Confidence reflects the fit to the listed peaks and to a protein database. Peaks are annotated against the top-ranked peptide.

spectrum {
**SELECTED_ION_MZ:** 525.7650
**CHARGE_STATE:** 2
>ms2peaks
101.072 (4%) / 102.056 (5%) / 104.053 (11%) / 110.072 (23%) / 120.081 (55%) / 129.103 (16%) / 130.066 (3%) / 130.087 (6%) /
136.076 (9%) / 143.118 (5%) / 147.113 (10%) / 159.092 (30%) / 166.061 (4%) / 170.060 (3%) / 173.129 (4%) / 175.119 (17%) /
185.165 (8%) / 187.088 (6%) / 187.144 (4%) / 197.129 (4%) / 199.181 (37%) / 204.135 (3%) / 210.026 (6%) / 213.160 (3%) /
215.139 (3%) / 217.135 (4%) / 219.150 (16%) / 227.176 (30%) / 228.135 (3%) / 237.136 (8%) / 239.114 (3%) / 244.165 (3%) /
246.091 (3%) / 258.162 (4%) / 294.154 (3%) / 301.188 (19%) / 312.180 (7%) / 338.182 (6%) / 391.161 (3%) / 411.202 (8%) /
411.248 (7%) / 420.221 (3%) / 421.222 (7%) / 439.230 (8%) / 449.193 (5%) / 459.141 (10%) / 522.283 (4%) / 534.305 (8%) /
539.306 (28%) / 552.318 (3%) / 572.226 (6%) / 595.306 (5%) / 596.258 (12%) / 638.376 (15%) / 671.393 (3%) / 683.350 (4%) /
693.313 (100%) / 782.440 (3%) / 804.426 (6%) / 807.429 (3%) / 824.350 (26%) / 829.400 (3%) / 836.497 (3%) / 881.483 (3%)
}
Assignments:
* 104.053 = imm M
* 120.081 = imm F
* 175.119 = y1
* 199.181 = a2
* 227.176 = b2
* 449.193 = y3
* 596.258 = y4
* 693.313 = y5
* 824.350 = y6
Ranking:
1) LLMPFC[Carbamidomethyl]NR (confidence 0.99)
Mods: carbamidomethylation on C6
Molecular formula: C46H75N13O11S2
Backbone bonds with an ion: 5 of 7
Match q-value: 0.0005
Stretches of unproven order: C6-N7

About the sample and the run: Species: Trypanosoma brucei. The sample: material: cells; time: bloodstream form. The proteins had been digested by trypsin. Which instrument? Q Exactive. Multiply charged fragments may be listed at their singly charged m/z, since the data were charge-deconvoluted.